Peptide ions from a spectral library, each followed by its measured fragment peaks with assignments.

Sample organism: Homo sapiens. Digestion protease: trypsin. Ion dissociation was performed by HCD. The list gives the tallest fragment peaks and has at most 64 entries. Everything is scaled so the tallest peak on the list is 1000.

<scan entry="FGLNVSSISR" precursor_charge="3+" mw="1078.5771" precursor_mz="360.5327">
<x>120.081 129.103 130.087 132.081 143.118 158.092 169.097 171.113 173.129 175.119 177.103 183.113 186.124 201.124 205.097 214.119 224.140 228.135 245.125 257.092 262.151 273.161 285.156 312.176 318.181 319.141 339.203 356.229 375.235 384.225 387.203 404.230 432.224 462.269 472.252 486.277 495.271 496.255 502.304 503.300 513.279 531.293 549.302 612.348 709.364 726.389</x>
<int>758 17 10 10 130 14 16 62 13 72 55 10 91 11 106 12 43 137 41 17 137 41 153 11 80 39 11 28 14 15 57 33 146 95 14 12 33 45 13 16 1000 15 44 83 14 91</int>
<label>"immonium F" "" "" "" "internal GL-CO" "y1-NH3" "" "internal GL" "internal SI-CO" "y1" "a2" "internal SI-H2O" "internal NV-CO" "internal SI" "b2" "internal NV" "" "internal LN" "y2-NH3" "" "y2" "" "internal GLN" "" "b3" "" "" "" "y3" "internal GLNV" "" "a4" "b4" "y4" "" "" "" "" "" "a5" "b5-H2O" "b5" "y5" "" "" ""</label>
</scan>
Confidence: confident

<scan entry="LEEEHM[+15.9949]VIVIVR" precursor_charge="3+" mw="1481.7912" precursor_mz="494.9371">
<x>110.071 143.117 175.118 185.164 197.128 213.159 215.138 243.133 257.160 272.172 272.969 274.186 378.139 387.270 393.158 396.149 420.219 428.695 454.969 459.798 477.240 477.822 479.186 479.975 486.338 488.338 491.795 496.983 504.972 507.181 524.316 525.181 543.183 547.313 556.317 576.309 579.834 581.263 588.841 599.422 611.833 620.838 635.351 638.270 642.253 644.355 653.361 676.353 685.358 689.391 694.349 698.490 771.294 781.528 785.310 793.417 818.452 820.380 845.525 856.387 866.365 884.379 906.499 997.460</x>
<int>151 53 289 104 43 73 795 403 69 80 142 146 97 448 142 110 66 195 99 205 530 129 69 70 1000 46 417 69 45 81 56 102 100 100 57 201 310 68 223 530 449 267 47 49 60 354 308 429 464 55 124 418 42 350 99 190 91 43 205 57 42 250 96 46</int>
<label>"immonium H" "" "y1" "internal VI-CO" "" "internal VI" "a2" "b2" "y2-NH3" "" "" "y2" "internal EEH-H2O" "y3" "b6++" "internal EEH" "" "" "" "y8-CH4SO++" "" "" "" "" "y4" "" "y8++" "" "" "" "y9-CH4SO++" "" "internal EEHM[+15.9949]" "y9-H2O++" "y9++" "" "" "" "y10-CH4SO++" "y5" "y10-H2O++" "y10++" "" "b5" "" "" "y11-CH4SO++" "y11-H2O++" "y11++" "" "" "y6" "" "y7-CH4SO" "b6" "" "" "b7-CH4SO" "y7" "a7" "b7-H2O" "b7" "" "b8"</label>
</scan>
Confidence: confident